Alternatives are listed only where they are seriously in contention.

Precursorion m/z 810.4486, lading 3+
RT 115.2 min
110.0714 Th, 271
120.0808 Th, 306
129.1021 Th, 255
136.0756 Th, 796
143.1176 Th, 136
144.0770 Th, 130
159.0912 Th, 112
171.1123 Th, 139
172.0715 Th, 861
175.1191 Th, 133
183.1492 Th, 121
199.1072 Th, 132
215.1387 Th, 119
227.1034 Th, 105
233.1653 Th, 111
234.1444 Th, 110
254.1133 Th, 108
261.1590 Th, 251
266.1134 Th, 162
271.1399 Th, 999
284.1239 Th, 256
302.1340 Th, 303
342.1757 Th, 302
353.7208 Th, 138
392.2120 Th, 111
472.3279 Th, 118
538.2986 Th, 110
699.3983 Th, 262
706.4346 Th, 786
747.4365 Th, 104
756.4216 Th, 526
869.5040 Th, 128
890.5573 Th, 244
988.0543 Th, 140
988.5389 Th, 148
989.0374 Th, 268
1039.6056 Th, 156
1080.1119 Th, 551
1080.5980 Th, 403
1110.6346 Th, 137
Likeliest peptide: NGVALTILDQDHIAVLGPPLSASK 0.90
Modified residues: none
Protein match: Nucleolar protein 11 (Nol11, Q8BJW5)
Neutral mass: 2428.324 Da
Stretches of unproven order: N1-G2, T6-I13, A14-V15, P18-L20, S21-A22, S23-K24
Peak annotations:
b3: 271.1399
b2: 172.0715
y21²⁺: 1080.1119
y8: 756.4216
b4: 342.1757
imm(H): 110.0714
y7: 699.3983
y1-H2O: 129.1021
y11: 1039.6056
y19²⁺: 988.0543
int VA: 171.1123
int VA-CO: 143.1176
a2: 144.0770
y9: 869.5040
int LT: 215.1387
y4: 392.2120
b6-H2O: 538.2986
y2: 234.1444
b3-NH3: 254.1133

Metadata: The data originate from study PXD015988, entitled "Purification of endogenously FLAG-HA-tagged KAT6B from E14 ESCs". Species: Mus musculus. Sample details: strain: E14 embryonic stem cells; material: nuclear extract; genotype: endogenous N-terminal FLAG-HA-tagged Kat6b; treatment: FLAG affinity purification, bait KAT6B; extract: anti-FLAG pull-down eluate, in-gel trypsin digest. The proteins had been digested by trypsin. Acquisition details: instrument Orbitrap Fusion Lumos, fragmentation HCD.